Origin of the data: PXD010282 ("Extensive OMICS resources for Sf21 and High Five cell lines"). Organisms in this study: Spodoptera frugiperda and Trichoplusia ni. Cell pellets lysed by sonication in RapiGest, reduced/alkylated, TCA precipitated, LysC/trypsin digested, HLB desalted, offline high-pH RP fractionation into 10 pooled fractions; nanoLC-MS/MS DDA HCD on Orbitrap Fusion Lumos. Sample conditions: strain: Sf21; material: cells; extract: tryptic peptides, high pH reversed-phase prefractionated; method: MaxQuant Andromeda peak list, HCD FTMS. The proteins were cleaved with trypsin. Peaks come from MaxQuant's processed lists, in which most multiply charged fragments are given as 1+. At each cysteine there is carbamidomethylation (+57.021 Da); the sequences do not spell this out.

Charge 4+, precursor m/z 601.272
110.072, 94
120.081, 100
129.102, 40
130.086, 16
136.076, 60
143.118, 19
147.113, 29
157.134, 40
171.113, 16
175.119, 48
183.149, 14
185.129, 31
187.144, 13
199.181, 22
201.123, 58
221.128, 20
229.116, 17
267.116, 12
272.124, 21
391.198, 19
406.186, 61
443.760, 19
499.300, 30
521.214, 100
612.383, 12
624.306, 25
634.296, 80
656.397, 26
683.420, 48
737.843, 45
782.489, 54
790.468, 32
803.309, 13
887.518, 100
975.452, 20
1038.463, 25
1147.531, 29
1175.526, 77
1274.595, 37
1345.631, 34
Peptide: LDNCHSTPLHVAEYMLDCAR 99%
Modified residues: only the fixed ones; Formula: C100H156N30O33S3; Theoretical neutral mass: 2401.0613 Da; Cleavages seen: 10 of 19; Measured neutral mass: 2401.059 Da; Residues the ladder does not order: L1-D2, N3-L9, Y14-M15, C18-A19
Annotated peaks: 521.214 y4; 110.072 immonium H; 634.296 y5; 1175.526 b10; 406.186 y3; 136.076 immonium Y; 201.123 a2; 175.119 y1; 737.843 b13(2+); 1274.595 b11; 1345.631 b12; 1147.531 a10; 1038.463 b9; 143.118 internal VA-CO; 229.116 b2; 171.113 internal VA